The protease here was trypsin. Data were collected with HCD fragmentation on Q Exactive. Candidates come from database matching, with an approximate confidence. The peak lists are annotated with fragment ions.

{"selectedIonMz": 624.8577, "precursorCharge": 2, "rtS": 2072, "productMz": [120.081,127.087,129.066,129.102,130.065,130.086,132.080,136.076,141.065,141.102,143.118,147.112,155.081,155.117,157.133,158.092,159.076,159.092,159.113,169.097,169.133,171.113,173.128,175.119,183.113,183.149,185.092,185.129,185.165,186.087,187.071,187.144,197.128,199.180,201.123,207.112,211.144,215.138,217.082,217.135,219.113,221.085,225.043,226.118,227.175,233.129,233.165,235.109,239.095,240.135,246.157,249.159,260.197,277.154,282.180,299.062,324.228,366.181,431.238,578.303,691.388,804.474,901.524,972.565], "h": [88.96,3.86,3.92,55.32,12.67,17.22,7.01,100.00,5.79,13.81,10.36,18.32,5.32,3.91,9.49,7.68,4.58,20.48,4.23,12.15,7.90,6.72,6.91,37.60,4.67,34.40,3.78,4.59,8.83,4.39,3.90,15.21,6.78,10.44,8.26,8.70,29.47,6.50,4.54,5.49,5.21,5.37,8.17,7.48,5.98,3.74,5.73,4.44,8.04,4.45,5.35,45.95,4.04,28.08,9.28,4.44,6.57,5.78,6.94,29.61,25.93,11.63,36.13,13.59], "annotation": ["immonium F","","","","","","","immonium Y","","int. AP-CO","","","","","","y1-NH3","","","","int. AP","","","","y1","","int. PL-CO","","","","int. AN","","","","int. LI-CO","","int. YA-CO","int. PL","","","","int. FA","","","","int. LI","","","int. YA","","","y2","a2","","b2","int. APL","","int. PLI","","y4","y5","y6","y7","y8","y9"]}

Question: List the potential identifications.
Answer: LYAPLIFANAR (prob. 99%)